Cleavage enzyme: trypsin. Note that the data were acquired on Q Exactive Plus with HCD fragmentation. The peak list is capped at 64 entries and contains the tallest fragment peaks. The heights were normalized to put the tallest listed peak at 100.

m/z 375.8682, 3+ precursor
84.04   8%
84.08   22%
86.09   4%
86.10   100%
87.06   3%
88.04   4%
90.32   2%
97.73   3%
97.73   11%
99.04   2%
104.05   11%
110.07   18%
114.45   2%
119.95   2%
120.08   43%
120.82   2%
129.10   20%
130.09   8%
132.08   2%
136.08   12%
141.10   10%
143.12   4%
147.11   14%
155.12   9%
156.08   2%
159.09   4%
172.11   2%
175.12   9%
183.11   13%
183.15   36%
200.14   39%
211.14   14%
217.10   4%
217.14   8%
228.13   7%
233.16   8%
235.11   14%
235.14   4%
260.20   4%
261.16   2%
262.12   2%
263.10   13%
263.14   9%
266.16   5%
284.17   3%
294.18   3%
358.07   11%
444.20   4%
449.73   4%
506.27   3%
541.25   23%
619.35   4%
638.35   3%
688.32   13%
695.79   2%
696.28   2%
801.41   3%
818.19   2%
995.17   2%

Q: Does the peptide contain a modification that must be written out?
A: Yes. Modification entry: carbamidomethylation on C7.

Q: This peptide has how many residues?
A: 9 residues.

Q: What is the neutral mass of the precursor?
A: Computed: 1124.583 Da. Method: (m/z − 1.00728) × 3.

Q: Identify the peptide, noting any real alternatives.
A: NLPIFPC[+57.0215]HK
Conf.: near certain

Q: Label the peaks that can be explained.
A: imm K-NH3 (84.08), imm L/I (86.10), a1 (87.06), imm H (110.07), imm F (120.08), y1-H2O (129.10), y1-NH3 (130.09), y1 (147.11), int LP-CO (183.15), a2 (200.14), int LP (211.14), b2 (228.13), int IF-CO (233.16), int IF (261.16), y2-H2O (266.16), y2 (284.17), y3 (444.20), y7(2+) (449.73), y4 (541.25), y5 (688.32), y6 (801.41)

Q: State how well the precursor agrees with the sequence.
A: A theoretical m/z of 375.8673 puts the error at +2.4 ppm.